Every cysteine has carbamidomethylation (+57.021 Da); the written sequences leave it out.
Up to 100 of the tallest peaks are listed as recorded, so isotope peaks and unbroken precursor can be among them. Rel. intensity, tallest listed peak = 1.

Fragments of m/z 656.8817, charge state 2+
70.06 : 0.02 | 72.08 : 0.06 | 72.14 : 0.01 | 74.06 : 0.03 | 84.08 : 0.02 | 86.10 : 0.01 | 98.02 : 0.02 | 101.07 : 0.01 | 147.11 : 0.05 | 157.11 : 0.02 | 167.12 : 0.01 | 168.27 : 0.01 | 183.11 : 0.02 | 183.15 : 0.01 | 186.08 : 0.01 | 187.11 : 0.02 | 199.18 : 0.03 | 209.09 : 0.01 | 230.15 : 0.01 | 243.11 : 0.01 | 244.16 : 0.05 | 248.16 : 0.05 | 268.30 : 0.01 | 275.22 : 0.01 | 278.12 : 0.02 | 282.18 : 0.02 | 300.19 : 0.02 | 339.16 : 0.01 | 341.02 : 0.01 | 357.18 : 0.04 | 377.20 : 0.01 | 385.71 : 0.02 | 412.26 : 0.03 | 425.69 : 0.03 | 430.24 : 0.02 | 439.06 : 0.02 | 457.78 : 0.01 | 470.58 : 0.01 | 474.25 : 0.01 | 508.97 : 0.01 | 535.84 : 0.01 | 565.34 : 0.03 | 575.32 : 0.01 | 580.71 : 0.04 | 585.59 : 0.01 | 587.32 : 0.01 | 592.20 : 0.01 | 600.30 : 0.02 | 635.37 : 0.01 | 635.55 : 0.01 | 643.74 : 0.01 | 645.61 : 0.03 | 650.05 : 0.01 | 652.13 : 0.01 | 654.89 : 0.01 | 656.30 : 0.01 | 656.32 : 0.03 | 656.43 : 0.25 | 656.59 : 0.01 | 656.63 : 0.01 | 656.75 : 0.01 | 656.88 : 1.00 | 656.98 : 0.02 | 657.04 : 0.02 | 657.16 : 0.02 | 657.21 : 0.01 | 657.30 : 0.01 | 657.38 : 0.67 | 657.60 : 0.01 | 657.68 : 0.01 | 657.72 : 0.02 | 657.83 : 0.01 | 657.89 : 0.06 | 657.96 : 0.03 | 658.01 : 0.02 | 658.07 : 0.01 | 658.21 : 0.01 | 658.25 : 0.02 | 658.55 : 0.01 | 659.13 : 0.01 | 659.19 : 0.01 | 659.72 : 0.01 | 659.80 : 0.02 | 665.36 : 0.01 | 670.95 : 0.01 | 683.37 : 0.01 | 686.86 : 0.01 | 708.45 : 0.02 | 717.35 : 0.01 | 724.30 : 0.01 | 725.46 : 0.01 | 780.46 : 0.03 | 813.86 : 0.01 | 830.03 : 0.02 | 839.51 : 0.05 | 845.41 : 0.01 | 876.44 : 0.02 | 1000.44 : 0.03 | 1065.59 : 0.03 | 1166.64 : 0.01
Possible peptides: {"RLITLQNPETK": "almost certain, 98%"}
PTMs: none | Precursor mass error: -1.7 ppm | Share of listed intensity explained: 38% | Cleavages seen: 5 of 10 | Neutral mass: 1311.749 Da | Residues whose order the peaks leave open: R1-Q6
Annotation: 147.11 [y1], 248.16 [y2], 377.20 [y3], 474.25 [y4], 725.46 [b6], 839.51 [b7], 1065.59 [b9], 1166.64 [b10], 230.15 [y2-H2O], 708.45 [b6-NH3], 575.32 [b10-NH3++], 656.88 [precursor++], 70.06 [imm(P)], 74.06 [imm(T)], 84.08 [imm(K-NH3)], 86.10 [imm(L/I)], 101.07 [imm(Q)]

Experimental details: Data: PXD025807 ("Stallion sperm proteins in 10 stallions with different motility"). This sample is of Equus caballus origin. Sample details: material: spermatozoa; method: reversed-phase UHPLC, positive ESI, Q-TOF, auto MS/MS, label-free. The peptides result from digestion with trypsin. Spectra were acquired by CID fragmentation.